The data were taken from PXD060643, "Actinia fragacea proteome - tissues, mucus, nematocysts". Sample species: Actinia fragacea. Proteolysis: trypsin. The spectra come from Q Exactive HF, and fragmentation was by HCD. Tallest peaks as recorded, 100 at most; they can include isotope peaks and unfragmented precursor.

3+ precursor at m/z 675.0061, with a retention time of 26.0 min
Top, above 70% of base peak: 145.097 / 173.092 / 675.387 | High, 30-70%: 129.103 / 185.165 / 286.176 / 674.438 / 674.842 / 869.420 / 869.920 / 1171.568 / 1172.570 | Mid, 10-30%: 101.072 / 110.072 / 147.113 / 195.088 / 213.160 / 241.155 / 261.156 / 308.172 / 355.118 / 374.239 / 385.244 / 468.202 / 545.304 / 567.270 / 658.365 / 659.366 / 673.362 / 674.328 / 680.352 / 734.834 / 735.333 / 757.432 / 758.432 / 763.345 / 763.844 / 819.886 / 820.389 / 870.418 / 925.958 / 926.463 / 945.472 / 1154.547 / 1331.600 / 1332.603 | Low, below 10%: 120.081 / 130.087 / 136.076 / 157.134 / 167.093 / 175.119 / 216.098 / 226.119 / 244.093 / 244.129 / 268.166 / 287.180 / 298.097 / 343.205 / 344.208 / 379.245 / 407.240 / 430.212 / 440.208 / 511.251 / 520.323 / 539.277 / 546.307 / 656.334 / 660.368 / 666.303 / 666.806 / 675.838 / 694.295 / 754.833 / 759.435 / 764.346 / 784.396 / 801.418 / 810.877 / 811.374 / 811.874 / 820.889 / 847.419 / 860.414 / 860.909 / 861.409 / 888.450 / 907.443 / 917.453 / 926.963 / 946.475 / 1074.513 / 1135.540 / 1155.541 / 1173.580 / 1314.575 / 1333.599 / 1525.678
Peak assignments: imm. Q (101.072), imm. H (110.072), y1-18 (129.103), y1-17 (130.087), a2 (145.097), y1 (147.113), internal GH-28 (167.093), b2 (173.092), internal IV-28 (185.165), internal GH (195.088), internal IV (213.160), internal SQ (216.098), y2-17 (244.129), y2 (261.156), b3-18 (268.166), b3 (286.176), b3 iso1 (287.180), y3 (374.239), b4 (385.244), internal VGHC[Propionamide] (468.202), y5 (545.304), y5 iso1 (546.307), y6-17 (656.334), y6 (673.362), y7-17 (784.396), y7 (801.418), y15-18^2+ (810.877), y15-17^2+ (811.374), y15-17^2+ iso1 (811.874), y15^2+ (819.886), y15^2+ iso1 (820.389), y15^2+ iso2 (820.889), y16-18^2+ (860.414), y16-17^2+ (860.909), y16-17^2+ iso1 (861.409), y16^2+ (869.420), y16^2+ iso1 (869.920), y16^2+ iso2 (870.418), y8 (888.450), y17-17^2+ (917.453), y17^2+ (925.958), y17^2+ iso1 (926.463), y17^2+ iso2 (926.963), y9 (945.472), y9 iso1 (946.475), y10 (1074.513), b11 (1135.540), y11-17 (1154.547), y11-17 iso1 (1155.541), y11 (1171.568), y11 iso1 (1172.570), y11 iso2 (1173.580)
Interpretation: TAIVVGHC[Propionamide]PEGSQQGNLNK (confidence 0.50)
Neutral mass: 2021.996 Da